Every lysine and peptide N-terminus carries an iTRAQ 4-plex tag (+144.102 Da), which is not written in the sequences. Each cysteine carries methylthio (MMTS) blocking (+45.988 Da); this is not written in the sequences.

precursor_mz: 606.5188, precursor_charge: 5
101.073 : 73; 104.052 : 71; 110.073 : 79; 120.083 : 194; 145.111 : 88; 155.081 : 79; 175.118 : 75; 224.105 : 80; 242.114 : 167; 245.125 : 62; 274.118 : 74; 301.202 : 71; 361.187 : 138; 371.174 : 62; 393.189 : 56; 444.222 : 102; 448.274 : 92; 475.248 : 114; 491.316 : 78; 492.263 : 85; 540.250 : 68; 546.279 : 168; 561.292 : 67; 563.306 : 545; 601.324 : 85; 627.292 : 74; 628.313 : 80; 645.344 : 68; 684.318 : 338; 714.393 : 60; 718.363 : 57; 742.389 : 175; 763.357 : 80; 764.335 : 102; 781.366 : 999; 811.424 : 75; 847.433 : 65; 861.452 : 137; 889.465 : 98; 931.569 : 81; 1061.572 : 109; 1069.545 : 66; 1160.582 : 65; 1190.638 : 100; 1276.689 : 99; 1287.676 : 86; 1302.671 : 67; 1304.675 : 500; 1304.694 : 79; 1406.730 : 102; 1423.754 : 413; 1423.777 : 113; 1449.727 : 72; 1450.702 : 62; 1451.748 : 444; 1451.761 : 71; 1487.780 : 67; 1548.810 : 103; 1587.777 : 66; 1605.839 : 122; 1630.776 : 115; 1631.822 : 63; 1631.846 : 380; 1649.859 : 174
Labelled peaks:
ion	m/z
y1 +R	175.118
y3 +MS	393.189
y4 +F	540.250
y5 +S	627.292
y6 +G	684.318
y7 +P	781.366
b2 +FR	448.274
b3 +D	563.306
b7	1190.638
b8 +N	1304.675
b9 +F	1451.748
b10 +P	1548.810
b11 +T	1649.859
y2-NH3	245.125
y7-H2O	763.357
y7-NH3	764.335
b3-NH3	546.279
b8-NH3	1287.676
b11-H2O	1631.846
a8	1276.689
a9	1423.754
internal-PG	155.081
internal-PGS	242.114
internal-PKEEN	742.389
M immonium	104.052
F immonium	120.083
whole tag	145.111
Candidate peptides: {"FRDPKEENFPTLLQMLPGSFMSR": "99%"}
Calculated mass: 3027.5554 Da
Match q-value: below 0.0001
Protein match: Phosphoribulokinase (DN052_05595, A0A2W1KUC0)
Species: Acidithiobacillus ferrooxidans
Residues whose order the peaks leave open: F1-R2, P4-E7, L12-L16, M21-S22

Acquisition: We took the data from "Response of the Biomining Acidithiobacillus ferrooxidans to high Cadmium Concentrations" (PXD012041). The sample is from Acidithiobacillus ferrooxidans ATCC 53993. The sample: strain: ATCC 53993; material: cells; itraq mix: control (114), adapted to 100 mM CdSO4 (115), 60 min shock in 75 mM CdSO4 (116). Protease used: trypsin. Data were collected on TripleTOF 5600.